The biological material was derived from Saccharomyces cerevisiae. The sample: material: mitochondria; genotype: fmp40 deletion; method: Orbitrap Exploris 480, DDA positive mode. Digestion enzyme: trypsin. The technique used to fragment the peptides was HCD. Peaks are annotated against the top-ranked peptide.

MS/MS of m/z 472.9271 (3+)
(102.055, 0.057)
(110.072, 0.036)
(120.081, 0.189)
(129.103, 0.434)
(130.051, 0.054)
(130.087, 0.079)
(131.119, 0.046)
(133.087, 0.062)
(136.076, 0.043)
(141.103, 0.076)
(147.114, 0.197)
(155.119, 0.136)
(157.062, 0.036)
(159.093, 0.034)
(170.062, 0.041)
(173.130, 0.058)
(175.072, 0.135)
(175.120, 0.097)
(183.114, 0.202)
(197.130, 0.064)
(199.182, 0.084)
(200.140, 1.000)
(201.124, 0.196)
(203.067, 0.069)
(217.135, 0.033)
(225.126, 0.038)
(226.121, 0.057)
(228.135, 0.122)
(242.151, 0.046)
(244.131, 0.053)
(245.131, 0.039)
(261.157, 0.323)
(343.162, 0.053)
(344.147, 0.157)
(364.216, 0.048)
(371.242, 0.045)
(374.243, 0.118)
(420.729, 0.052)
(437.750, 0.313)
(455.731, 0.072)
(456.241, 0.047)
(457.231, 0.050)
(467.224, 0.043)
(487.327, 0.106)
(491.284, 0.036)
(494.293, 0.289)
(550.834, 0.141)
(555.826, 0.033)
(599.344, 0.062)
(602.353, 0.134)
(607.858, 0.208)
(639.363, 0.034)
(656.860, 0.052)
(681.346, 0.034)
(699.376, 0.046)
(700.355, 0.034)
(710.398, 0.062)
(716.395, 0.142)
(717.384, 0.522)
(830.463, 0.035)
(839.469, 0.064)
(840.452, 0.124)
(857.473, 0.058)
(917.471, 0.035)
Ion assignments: 175.12 -> y1+ +R; 371.24 -> y3+ +PV; 364.22 -> y6++ +AER; 437.75 -> y7++ +F; 494.29 -> y8++ +L; 550.83 -> y9++ +L; 607.86 -> y10++ +N; 203.07 -> b2+ +DS; 639.36 -> y5-NH3+; 710.40 -> y6-NH3+; 857.47 -> y7-NH3+; 599.34 -> y10-NH3++; 175.07 -> a2+; 374.24 -> internal-LLF; 102.06 -> immonium E; 120.08 -> immonium F
Peptide matches:
  DSNLLFAERPVR | very strong
Chemical formula: C62H101N19O19
Calculated mass: 1415.7521 Da
Precursor mass error: +5.2 ppm
Backbone bonds with an ion: 7 of 11
Species: Saccharomyces cerevisiae
Order not fixed by the main ion series: D1-S2, A7-R9, P10-V11